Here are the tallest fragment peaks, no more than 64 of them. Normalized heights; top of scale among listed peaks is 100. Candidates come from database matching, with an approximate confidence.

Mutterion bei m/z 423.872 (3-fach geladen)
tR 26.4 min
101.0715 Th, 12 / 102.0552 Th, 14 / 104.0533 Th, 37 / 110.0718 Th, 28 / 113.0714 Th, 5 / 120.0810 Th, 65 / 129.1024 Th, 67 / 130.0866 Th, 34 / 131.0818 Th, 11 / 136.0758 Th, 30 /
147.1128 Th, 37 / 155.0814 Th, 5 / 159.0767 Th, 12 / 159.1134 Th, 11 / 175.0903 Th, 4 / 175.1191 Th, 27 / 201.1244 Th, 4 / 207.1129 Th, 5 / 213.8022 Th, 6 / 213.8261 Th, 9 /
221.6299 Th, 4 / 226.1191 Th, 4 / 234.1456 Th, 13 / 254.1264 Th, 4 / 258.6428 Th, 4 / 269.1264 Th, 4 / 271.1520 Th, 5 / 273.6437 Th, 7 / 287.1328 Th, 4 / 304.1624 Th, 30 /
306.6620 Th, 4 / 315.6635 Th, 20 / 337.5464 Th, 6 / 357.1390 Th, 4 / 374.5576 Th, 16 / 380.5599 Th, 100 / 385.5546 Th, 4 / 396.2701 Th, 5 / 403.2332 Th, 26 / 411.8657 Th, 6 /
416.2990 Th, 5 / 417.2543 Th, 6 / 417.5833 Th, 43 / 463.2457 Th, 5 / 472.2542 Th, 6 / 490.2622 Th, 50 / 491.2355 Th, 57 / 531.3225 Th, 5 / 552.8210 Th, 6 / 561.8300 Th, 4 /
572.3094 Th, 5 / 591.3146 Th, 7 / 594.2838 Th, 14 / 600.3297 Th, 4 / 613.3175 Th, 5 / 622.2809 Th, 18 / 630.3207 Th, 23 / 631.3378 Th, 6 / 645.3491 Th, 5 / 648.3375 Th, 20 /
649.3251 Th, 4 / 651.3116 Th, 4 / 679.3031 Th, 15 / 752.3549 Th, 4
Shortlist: {"NRYGMGTSVER": "99%"}
Formula: C51H84N18O18S; Calculated mass: 1268.5932 Da; Cleavages seen: 8 of 10; Species: Mus musculus; Observed mass: 1268.594 Da; Termini: one end was not made by the enzyme
Interpreted peaks:
491.2355: b4
490.2622: y4
104.0533: M immonium
304.1624: y2
136.0758: Y immonium
175.1191: y1
403.2332: y3
630.3207: y6-H2O
315.6635: y6-H2O^2
648.3375: y6
622.2809: b5
679.3031: b6
594.2838: a5
102.0552: E immonium
591.3146: y5
472.2542: y4-H2O
271.1520: b2
463.2457: a4
254.1264: b2-NH3
287.1328: y2-NH3

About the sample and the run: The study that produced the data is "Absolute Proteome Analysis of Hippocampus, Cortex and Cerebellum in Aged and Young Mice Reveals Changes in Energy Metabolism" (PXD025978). Species of origin: Mus musculus. Label-free total protein approach proteomics comparing young (1 month) and aged (22 month) mouse brains. Hippocampus, frontal cortex and cerebellum from five animals per age group were analysed to assess age-related changes in energy metabolism and neurotransmission proteins. Brain regions lysed in SDS; MED FASP digestion with LysC then trypsin without cysteine alkylation; LC-MS/MS on Q Exactive HF; MaxQuant analysis with total protein approach quantification. The sample: strain: C57BL/10J; extract: SDS lysate, MED FASP LysC and trypsin digest. enzyme=trypsin. MS/MS on Q Exactive HF, fragmentation by HCD.